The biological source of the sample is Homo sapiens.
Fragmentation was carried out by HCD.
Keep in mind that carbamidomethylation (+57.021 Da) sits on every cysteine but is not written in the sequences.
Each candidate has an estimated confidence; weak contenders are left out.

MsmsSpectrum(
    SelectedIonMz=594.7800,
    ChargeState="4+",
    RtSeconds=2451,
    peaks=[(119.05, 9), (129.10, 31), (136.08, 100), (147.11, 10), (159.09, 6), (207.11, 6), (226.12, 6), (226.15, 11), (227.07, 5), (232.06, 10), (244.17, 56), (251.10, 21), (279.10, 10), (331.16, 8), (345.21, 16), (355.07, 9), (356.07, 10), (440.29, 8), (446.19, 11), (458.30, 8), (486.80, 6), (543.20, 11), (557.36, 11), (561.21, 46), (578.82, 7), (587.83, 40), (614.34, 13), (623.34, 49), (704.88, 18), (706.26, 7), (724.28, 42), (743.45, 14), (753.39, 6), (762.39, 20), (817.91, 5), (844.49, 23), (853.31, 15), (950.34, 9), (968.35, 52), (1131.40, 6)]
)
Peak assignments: 129.10: y1-H2O; 136.08: Y immonium; 147.11: y1; 159.09: W immonium; 226.15: y2-H2O; 244.17: y2; 251.10: int DY-CO; 279.10: int DY; 331.16: b3; 345.21: y3; 440.29: y4-H2O; 446.19: b4; 458.30: y4; 486.80: y8²⁺; 543.20: b5-H2O; 557.36: y5; 561.21: b5; 578.82: y10-H2O²⁺; 587.83: y10²⁺; 614.34: y11-H2O²⁺; 623.34: y11²⁺; 704.88: y12²⁺; 706.26: b6-H2O; 724.28: b6; 743.45: y6; 753.39: y13-H2O²⁺; 762.39: y13²⁺; 817.91: y14-H2O²⁺; 844.49: y7; 853.31: b7; 950.34: b8-H2O; 968.35: b8
Candidate: KSDDDYEDYASN(+0.98)KTWVLTPK, almost certain
Modifications: deamidation on N12
Molecular formula: C105H154N24O39
Monoisotopic mass: 2375.0805 Da
Precursor error: +4.4 ppm
Intensity explained: 92%
Bond coverage: 16 of 19
Protein: Gamma-aminobutyric acid receptor subunit gamma-2 (GABRG2, P18507)
Organism: Homo sapiens
Neutral mass: 2375.091 Da